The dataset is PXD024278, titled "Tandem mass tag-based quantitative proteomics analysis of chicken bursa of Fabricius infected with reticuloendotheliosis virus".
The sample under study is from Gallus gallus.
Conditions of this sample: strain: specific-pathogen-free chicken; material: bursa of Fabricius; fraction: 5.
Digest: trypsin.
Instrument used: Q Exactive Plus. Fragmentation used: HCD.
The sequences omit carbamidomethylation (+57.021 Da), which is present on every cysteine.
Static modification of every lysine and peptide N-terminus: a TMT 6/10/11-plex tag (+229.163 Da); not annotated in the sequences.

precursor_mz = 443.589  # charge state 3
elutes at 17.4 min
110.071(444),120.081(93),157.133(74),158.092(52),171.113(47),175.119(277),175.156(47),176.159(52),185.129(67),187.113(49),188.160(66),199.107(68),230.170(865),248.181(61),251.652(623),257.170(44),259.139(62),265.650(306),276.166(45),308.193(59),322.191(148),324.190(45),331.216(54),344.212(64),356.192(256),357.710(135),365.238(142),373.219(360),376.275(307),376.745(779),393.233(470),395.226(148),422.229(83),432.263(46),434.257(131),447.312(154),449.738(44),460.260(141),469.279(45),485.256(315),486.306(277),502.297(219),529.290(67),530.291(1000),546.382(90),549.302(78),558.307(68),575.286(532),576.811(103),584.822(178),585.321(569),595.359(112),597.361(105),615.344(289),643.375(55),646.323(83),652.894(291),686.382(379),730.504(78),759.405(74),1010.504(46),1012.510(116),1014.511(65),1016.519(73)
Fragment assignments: 175.119 y1 +R; 276.166 y2 +T; 373.219 y3 +P; 187.113 y3^2; 486.306 y4 +L; 615.344 y5 +E; 686.382 y6 +A; 393.233 b1 +Y; 530.291 b2 +H; 265.650 b2^2; 643.375 b3 +L; 322.191 b3^2; 357.710 b4^2 +A; 422.229 b5^2 +E; 158.092 y1-NH3; 259.139 y2-NH3; 356.192 y3-NH3; 469.279 y4-NH3; 365.238 a1; 502.297 a2; 157.133 LA-CO internal; 171.113 PT-CO internal; 185.129 LA internal; 199.107 PT internal; 110.071 Imm-H; 230.170 intact tag
Proposed peptide: YHLAELPTR (0.99)
PTMs: only the fixed ones; Theoretical neutral mass: 1327.7451 Da; Backbone bonds with an ion: 8 of 8; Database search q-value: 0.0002; Species: Gallus gallus; Residues whose order the peaks leave open: none